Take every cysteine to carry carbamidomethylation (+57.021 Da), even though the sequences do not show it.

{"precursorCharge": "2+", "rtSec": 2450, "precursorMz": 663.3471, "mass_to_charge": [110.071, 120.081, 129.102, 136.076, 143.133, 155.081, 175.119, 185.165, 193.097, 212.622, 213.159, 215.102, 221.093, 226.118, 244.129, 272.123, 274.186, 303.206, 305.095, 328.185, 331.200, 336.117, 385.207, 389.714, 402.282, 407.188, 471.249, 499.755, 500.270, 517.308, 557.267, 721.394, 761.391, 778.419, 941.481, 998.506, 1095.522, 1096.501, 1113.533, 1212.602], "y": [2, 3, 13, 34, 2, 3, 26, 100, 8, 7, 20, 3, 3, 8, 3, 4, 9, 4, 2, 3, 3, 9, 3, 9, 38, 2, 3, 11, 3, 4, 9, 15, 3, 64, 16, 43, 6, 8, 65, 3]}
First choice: LVDGYGGFDKVR
Chance of being right: 0.99
Molecular formula: C60H92N16O18
Monoisotopic mass: 1324.6776 Da
Precursor error: +1.6 ppm
Explained intensity: 91%
Backbone bonds with an ion: 10 of 11
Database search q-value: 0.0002
Residues whose order the peaks leave open: G7-F8
Annotation: 120.081 is imm(F), 136.076 is imm(Y), 175.119 is y1, 185.165 is a2, 193.097 is internal-GY-CO, 213.159 is b2, 215.102 is internal-VD, 221.093 is internal-GY, 244.129 is internal-DK, 272.123 is internal-VDG, 274.186 is y2, 328.185 is b3, 336.117 is internal-DGY, 385.207 is b4, 389.714 is y7(2+), 402.282 is y3, 471.249 is y8(2+), 499.755 is y9(2+), 517.308 is y4, 557.267 is y10(2+), 721.394 is y6, 761.391 is y7-NH3, 778.419 is y7, 941.481 is y8, 998.506 is y9, 1095.522 is y10-H2O, 1096.501 is y10-NH3, 1113.533 is y10, 1212.602 is y11

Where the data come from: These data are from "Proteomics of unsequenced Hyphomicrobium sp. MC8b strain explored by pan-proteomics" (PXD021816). Biological source: Hyphomicrobium sp. MC8b. Recorded for this sample: strain: MC8b; material: cells; medium: mineral minimal medium; time: exponential phase; genome: PRJEB40967. For digestion, trypsin was used. The spectra were recorded on Q Exactive HF.